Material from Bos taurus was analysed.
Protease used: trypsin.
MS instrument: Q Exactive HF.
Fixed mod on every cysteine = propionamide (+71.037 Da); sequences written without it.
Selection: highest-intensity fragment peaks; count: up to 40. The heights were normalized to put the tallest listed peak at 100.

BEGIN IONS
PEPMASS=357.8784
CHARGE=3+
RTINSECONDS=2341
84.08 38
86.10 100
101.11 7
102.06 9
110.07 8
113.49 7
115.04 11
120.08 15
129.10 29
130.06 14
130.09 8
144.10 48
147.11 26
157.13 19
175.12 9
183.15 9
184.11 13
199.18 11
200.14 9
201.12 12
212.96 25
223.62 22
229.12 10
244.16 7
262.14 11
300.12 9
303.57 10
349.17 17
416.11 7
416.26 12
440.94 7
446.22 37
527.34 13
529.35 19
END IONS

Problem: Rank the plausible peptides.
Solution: KLVWVPSDK
Probability: 99%

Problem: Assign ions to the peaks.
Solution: 86.10 -> L/I immonium, 84.08 -> K-NH3 immonium, 446.22 -> y4+, 129.10 -> y1-H2O+, 147.11 -> y1+, 223.62 -> y4++, 349.17 -> y3+, 527.34 -> b4+, 262.14 -> y2+, 300.12 -> int PSD, 130.09 -> y1-NH3+, 101.11 -> a1+

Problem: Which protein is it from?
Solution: Myosin-9 (MYH9, F1MQ37), residues 30 to 38.

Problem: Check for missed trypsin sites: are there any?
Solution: Uncut after K1; total 1.

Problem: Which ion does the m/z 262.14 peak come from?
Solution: Ion: y2+. m/z: 262.14. Corresponds to the last 2 residues (DK), charge 1+.

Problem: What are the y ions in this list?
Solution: y1, y2, y3 and y4.